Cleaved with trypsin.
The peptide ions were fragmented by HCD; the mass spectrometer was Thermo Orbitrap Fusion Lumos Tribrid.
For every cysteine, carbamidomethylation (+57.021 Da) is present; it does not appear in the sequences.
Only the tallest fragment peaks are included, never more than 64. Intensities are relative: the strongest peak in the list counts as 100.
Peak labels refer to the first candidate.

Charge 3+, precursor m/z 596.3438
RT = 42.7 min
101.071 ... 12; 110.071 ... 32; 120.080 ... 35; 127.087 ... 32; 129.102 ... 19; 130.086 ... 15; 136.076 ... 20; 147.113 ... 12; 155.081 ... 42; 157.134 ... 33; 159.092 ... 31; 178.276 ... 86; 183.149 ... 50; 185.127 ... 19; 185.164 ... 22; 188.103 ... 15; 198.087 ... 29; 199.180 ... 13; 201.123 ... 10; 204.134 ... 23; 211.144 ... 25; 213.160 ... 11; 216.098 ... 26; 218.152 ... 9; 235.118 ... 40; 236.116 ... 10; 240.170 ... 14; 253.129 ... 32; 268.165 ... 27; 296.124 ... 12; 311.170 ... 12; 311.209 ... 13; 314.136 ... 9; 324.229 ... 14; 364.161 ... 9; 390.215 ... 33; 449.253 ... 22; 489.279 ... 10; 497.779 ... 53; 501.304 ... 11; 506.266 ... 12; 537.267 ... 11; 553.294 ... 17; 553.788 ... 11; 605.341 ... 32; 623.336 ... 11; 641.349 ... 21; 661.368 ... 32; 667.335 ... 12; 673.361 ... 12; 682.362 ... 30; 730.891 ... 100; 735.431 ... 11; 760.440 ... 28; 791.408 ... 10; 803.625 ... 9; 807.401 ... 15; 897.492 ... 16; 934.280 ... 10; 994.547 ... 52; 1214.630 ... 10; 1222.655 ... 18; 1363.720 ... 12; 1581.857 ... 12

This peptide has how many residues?
Peptide length = 17 residues.

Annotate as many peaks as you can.
147.113: y1; 204.134: y2; 390.215: y3; 489.279: y4; 661.368: y6; 760.440: y7; 897.492: y8; 449.253: y8++; 994.547: y9; 497.779: y9++; 1222.655: y11; 185.127: b2; 129.102: y1-H2O; 130.086: y1-NH3; 553.294: y10-H2O++; 553.788: y10-NH3++; 157.134: a2; 268.165: internal GPI; 324.229: internal PII; 364.161: internal EPH; 605.341: internal PHVTAV; 110.071: imm(H); 159.092: imm(W)

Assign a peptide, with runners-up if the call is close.
LAGPIIVEPHVTAVWGK
Reliability: secure

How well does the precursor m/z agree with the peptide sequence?
From the calculated m/z, 596.3453, an error of -2.6 ppm follows.

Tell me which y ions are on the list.
y1, y2, y3, y4, y6, y7, y8, y9 and y11.

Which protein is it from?
Nectin-3 (NECTIN3, Q9NQS3), residues 56 to 72.

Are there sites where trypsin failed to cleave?
Zero.